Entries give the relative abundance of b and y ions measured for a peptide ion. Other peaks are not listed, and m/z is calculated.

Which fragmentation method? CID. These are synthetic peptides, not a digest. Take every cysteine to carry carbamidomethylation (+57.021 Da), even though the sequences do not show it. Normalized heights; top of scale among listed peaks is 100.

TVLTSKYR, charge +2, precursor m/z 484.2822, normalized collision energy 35
175.119	9	y1
201.123	49	b2
277.158	1	y4^2+
314.207	6	b3
315.695	11	b6^2+
327.682	3	y5^2+
338.182	7	y2
384.224	100	y6^2+
397.226	3	b7^2+
415.255	3	b4
433.758	9	y7^2+
466.277	16	y3
553.309	23	y4
654.357	44	y5
767.441	87	y6
793.445	4	b7

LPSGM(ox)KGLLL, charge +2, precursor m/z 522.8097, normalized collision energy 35
211.144	5	b2
245.186	9	y2
298.176	2	b3
400.720	10	b8^2+
417.741	2	y8^2+
457.262	54	b9^2+
466.268	100	y9^2+
502.233	4	b5
543.386	2	y5
630.328	3	b6
687.349	2	b7
747.443	4	y7
800.433	19	b8
834.475	21	y8
913.518	10	b9
931.528	4	y9

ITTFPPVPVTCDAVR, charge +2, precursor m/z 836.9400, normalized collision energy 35
463.255	4	b4
560.308	1	b5
605.816	100	y11^2+
679.350	8	y12^2+
721.330	3	y6
729.874	4	y13^2+
756.429	12	b7
820.398	1	y7
917.451	24	y8
952.550	2	b9
1113.572	11	y10
1210.625	69	y11
1498.761	2	b14

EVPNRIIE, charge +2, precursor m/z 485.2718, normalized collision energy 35
148.060	8	y1
229.118	11	b2
261.145	9	y2
371.216	100	y6^2+
374.229	2	y3
411.745	6	b7^2+
709.399	5	b6
741.425	36	y6
822.483	7	b7

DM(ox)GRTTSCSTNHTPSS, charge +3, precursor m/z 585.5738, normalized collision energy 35
263.070	4	b2
290.135	12	y3
372.170	2	y7^2+
383.163	4	b7^2+
391.182	4	y4
463.179	8	b8^2+
495.701	8	y9^2+
506.695	18	b9^2+
528.241	6	y5
539.217	10	y10^2+
557.219	10	b10^2+
642.284	6	y6
678.288	4	b6
682.770	8	b12^2+
733.293	68	b13^2+
743.332	6	y7
746.826	16	y14^2+
765.320	6	b7
825.336	100	b15^2+
830.364	10	y8
925.350	2	b8